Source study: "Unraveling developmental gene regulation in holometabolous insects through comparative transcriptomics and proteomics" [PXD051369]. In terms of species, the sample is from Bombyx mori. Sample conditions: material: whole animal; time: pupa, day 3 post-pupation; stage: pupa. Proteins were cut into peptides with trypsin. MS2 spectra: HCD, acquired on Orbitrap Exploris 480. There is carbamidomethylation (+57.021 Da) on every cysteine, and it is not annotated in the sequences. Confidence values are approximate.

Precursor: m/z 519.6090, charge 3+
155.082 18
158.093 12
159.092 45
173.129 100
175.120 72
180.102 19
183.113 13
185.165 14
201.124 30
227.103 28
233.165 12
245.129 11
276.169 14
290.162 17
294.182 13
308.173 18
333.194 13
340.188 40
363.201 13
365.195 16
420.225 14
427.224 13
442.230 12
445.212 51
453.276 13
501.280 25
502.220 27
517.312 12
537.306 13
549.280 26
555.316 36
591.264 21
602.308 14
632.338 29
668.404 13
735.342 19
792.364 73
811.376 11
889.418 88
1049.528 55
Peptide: KSPEIIPGGEWTSR
Confidence: 99%
Mods: none; Chemical formula: C69H109N19O22; Calculated mass: 1555.7995 Da; Organism: Bombyx mori; Precursor neutral mass: 1555.805 Da; Residues the ladder does not order: K1-E4, G9-E10, T12-S13
Ion assignments:
* 175.120 = y1
* 363.201 = y3
* 549.280 = y4
* 735.342 = y6
* 792.364 = y7
* 889.418 = y8
* 445.212 = y8^2
* 442.230 = b4
* 555.316 = b5
* 668.404 = b6
* 158.093 = y1-17
* 537.306 = b5-18
* 155.082 = int. PG
* 227.103 = int. PE
* 340.188 = int. PEI
* 453.276 = int. PEII
* 159.092 = immonium W